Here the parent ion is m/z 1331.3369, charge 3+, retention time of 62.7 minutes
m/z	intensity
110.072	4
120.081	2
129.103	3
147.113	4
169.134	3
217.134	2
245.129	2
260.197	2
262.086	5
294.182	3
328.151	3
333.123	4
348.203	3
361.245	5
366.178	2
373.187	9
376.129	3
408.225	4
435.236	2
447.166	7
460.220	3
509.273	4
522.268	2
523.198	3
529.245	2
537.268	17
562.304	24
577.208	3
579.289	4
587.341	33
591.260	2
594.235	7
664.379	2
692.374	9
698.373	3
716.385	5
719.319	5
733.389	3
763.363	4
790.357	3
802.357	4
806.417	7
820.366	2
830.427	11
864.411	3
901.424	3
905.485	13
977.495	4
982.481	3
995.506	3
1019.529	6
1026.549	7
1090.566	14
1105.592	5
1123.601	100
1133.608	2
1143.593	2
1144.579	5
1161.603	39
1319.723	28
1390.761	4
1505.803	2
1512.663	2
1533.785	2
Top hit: PLHSSGINVNAAPFQSM(+15.99)QTVFNMNAPVPPVNEPETLK (confidence 60%); PLHSSGINVNAAPFQSMQTVFNM(+15.99)NAPVPPVNEPETLK (confidence 40%)
Localization is not certain.
Annotation for the first candidate: y10 1123.601, b12 1161.603, y5 587.341, y12 1319.723, y10^2 562.304, b11-NH3^2 537.268, b11 1090.566, b9 905.485, y7 830.427, b7 692.374, internal PFQ 373.187, y9 1026.549, b8 806.417, b10 1019.529, y3 361.245, y10-H2O 1105.592, b12-NH3 1144.579, y6 716.385, internal PPVN 408.225, b6 579.289, y13 1390.761, immonium H 110.072, y1 147.113, internal PFQS 460.220, b3 348.203, internal PVP 294.182, y1-H2O 129.103, y6-H2O 698.373, internal PET 328.151, a12 1133.608, a7 664.379, internal PF 245.129, b15 1533.785, y2 260.197, b12-H2O 1143.593, b4 435.236, b5 522.268, internal PF-CO 217.134, immonium F 120.081

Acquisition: Sample organism: Homo sapiens. The protein sample was treated with trypsin for digestion. Method used for fragmentation: HCD.